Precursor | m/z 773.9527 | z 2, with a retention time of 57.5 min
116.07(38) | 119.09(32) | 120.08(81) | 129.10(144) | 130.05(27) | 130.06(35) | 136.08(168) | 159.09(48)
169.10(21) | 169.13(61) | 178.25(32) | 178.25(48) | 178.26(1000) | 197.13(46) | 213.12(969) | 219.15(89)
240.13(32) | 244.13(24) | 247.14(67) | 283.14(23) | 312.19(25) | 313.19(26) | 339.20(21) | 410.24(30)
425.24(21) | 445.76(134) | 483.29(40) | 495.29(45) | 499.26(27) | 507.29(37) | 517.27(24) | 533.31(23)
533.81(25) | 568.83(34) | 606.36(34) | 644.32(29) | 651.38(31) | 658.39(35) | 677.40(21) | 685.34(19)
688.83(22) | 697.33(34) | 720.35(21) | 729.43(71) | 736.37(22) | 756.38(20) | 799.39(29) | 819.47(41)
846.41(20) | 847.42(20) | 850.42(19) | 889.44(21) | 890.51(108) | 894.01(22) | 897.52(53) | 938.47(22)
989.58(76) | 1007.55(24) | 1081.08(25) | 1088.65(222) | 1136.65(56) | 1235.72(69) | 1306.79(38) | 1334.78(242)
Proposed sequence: FVPSKVAPAPAAVVPP (prob. 99%)
Chemical formula: C75H119N17O18
Bonds covered: 9 of 15
Taxon: Homo sapiens
Identified fragments:
y2: 213.12
b14: 1334.78
a2: 219.15
immonium F: 120.08
b7: 729.43
b13: 1235.72
b2: 247.14
b12: 1136.65
b9: 897.52
int PSKVA: 483.29
y1: 116.07
a14: 1306.79
int PAPAAV: 507.29
b6: 658.39
b12^2+: 568.83
int APA: 240.13
int PSK: 313.19
b11^2+ M+1: 533.81
y3: 312.19
b11^2+: 533.31
int VAPA: 339.20

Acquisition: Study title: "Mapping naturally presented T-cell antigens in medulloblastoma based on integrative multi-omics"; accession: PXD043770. Derived from Homo sapiens. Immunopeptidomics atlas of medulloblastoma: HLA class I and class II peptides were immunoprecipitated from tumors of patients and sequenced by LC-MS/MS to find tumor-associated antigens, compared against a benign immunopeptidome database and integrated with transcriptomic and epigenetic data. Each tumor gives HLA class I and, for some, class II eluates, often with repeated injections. Conditions of this sample: material: brain tumor tissue; clinical group: medulloblastoma; extract: HLA class II immunoprecipitation (Tü39 and L243). No enzymatic digestion preceded the measurement of these peptides. The mass spectrometer used was Orbitrap Fusion Lumos, with HCD as the fragmentation method.